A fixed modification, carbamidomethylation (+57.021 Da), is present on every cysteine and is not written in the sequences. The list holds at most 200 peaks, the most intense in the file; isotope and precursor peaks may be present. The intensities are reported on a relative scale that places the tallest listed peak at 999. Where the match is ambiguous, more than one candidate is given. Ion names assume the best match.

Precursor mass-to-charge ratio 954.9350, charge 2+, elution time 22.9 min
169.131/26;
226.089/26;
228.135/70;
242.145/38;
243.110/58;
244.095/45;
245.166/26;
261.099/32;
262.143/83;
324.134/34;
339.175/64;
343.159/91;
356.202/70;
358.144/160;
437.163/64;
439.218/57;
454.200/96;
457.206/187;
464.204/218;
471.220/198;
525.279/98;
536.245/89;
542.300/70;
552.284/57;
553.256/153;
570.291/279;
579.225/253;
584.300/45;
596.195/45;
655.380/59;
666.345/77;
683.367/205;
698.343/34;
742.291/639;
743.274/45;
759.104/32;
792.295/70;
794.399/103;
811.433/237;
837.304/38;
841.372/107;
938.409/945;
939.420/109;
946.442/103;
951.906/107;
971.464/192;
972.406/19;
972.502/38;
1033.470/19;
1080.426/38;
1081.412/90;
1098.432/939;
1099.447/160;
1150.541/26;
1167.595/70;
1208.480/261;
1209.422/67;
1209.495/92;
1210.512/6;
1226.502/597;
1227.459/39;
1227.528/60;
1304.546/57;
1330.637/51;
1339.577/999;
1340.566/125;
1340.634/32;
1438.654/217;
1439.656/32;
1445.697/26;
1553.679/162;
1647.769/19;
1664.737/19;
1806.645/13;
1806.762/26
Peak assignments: 262.143 [y2 +DK] | 464.204 [y4 +SD] | 579.225 [y5 +D] | 742.291 [y6 +Y] | 841.372 [y7 +V] | 938.409 [y8 +P] | 1098.432 [y9 +C] | 1226.502 [y10 +Q] | 1339.577 [y11 +L] | 1438.654 [y12 +V] | 1553.679 [y13 +D] | 228.135 [b2 +LN] | 471.220 [b4 +QD] | 570.291 [b5 +V] | 683.367 [b6 +L] | 811.433 [b7 +Q] | 971.464 [b8 +C] | 1167.595 [b10 +PV] | 1330.637 [b11 +Y] | 1445.697 [b12 +D] | 1080.426 [y9-H2O] | 1081.412 [y9-NH3] | 1208.480 [y10-H2O] | 1664.737 [y14-NH3] | 454.200 [b4-NH3] | 552.284 [b5-H2O] | 553.256 [b5-NH3] | 666.345 [b6-NH3] | 794.399 [b7-NH3] | 1150.541 [b10-NH3] | 655.380 [a6] | 946.442 [p-NH3^2] | 243.110 [internal NQ] | 244.095 [internal QD] | 343.159 [internal QDV] | 457.206 [internal NQDV] | 939.420 [y8 isotope] | 1439.656 [y12 isotope]
Candidate sequences:
  LNQDVLQCPVYDSDDK (99%)
PTMs: only the fixed ones; Elemental formula: C80H125N21O31S; Monoisotopic mass: 1907.8571 Da; Precursor error: -0.9 ppm; Intensity explained: 80%; Stretches of unproven order: L1-N2, S13-D14, D15-K16

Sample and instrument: Experimental condition: organism: Hordeum vulgare; material: seed embryo; extract: phosphopeptide enrichment (HAMMOC). Digested with trypsin. Spectra were acquired on TripleTOF 5600.